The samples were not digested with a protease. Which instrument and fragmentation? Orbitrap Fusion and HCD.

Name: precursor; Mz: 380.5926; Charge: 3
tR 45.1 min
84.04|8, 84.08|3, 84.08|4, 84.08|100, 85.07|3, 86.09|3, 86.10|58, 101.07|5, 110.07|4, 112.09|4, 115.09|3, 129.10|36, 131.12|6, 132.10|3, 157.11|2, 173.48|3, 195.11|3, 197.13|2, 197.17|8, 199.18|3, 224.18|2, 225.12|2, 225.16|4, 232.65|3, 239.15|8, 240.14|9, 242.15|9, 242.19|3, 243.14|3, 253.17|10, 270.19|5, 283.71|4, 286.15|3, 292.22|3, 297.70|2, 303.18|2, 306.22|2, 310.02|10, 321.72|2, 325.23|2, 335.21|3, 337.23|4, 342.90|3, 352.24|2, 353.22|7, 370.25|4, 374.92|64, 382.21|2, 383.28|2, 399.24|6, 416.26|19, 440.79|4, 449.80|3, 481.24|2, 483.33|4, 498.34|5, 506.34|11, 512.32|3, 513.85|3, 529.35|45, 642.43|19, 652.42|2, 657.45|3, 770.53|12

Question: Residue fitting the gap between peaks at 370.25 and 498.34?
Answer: The spacing comes out at 128.09. That corresponds to lysine (K), residue mass 128.09.

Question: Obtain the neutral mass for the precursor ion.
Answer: A neutral mass of 1138.756 Da follows from (m/z − 1.00728) × 3.

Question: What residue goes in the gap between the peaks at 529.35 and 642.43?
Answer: The gap comes to 113.08. The residue that fits is leucine or isoleucine (L/I), residue mass 113.08.

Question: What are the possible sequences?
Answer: KLQKILRQL 99%

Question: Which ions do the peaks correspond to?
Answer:
132.10  y1+
416.26  y3+
529.35  y4+
642.43  y5+
321.72  y5++
770.53  y6+
449.80  y7++
506.34  y8++
242.19  b2+
370.25  b3+
498.34  b4+
306.22  b5++
242.15  y2-H2O+
243.14  y2-NH3+
399.24  y3-NH3+
512.32  y4-NH3+
224.18  b2-H2O+
225.16  b2-NH3+
352.24  b3-H2O+
353.22  b3-NH3+
297.70  b5-NH3++
374.92  p-NH3+++
270.19  internal-LR
383.28  internal-ILR
483.33  internal-LQKI
84.04  immonium Q-NH3
84.08  immonium K-NH3
86.10  immonium L/I
101.07  immonium Q
112.09  immonium R-NH3

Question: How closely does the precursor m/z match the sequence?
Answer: m/z (calc) = 380.5923; error = +0.8 ppm.